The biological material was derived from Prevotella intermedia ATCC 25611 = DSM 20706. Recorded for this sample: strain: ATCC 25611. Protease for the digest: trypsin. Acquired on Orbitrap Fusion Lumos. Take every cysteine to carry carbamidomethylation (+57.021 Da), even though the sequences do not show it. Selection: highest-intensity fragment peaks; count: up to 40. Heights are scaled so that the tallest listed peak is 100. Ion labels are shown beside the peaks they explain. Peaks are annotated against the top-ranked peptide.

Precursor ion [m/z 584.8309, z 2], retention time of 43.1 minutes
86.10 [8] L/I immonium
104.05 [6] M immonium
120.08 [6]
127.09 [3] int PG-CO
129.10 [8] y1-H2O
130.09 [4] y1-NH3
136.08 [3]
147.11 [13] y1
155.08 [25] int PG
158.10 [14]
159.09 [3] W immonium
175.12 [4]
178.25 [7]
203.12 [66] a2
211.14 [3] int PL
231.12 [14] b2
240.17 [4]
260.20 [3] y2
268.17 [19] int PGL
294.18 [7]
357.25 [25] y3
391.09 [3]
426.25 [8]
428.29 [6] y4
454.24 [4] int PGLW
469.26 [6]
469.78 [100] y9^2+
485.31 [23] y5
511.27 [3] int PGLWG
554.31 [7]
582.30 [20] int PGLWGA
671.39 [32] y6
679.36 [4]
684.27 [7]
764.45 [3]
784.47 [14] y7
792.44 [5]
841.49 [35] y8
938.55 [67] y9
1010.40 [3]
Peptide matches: {"MVPGLWGAPLK": 0.99}
Matched intensity: 85%
Precursor neutral mass: 1167.647 Da
Specificity: one end was not made by the enzyme
Order not fixed by the main ion series: M1-V2